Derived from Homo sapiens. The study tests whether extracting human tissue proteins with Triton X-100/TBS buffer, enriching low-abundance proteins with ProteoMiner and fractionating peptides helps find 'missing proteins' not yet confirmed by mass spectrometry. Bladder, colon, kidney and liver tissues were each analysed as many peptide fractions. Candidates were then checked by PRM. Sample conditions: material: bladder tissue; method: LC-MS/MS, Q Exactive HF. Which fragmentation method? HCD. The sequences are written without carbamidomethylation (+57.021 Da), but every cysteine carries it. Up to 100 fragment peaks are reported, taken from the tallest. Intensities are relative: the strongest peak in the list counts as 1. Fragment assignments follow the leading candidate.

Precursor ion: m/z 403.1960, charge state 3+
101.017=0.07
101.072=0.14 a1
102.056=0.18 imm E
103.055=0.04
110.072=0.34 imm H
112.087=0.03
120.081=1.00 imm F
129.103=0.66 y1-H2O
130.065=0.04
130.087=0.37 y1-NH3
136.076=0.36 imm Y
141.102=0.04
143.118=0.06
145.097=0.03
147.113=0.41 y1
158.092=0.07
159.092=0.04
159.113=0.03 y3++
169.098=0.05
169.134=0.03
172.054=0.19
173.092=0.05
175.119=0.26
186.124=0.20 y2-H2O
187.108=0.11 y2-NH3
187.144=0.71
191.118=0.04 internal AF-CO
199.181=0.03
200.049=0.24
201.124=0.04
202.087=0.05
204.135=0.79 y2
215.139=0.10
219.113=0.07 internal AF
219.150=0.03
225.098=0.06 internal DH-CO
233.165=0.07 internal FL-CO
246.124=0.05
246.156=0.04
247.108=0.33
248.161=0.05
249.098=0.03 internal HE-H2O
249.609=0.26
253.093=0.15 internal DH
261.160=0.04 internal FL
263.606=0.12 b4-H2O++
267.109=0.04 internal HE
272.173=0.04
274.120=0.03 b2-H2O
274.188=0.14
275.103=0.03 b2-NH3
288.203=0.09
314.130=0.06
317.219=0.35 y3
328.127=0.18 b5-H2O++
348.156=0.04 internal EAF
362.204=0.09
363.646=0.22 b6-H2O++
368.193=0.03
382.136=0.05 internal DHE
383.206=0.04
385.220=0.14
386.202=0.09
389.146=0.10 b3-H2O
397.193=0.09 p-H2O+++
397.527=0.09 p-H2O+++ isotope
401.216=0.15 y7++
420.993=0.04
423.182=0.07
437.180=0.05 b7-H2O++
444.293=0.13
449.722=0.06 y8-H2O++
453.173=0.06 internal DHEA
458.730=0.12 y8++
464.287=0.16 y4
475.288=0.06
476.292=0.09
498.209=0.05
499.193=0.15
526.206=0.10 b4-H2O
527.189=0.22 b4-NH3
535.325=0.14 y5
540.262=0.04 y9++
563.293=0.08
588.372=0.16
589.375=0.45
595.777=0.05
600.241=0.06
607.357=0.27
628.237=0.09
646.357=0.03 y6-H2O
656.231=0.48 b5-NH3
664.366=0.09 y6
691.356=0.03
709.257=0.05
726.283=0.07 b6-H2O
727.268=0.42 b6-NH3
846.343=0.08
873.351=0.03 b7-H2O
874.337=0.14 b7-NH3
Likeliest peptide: QYDHEAFLGK - confident, 99%
Modified residues: none
Precursor mass error: -0.6 ppm
Matched intensity: 61%
Protein: Reticulocalbin-1 (RCN1, Q15293)
Precursor neutral mass: 1206.566 Da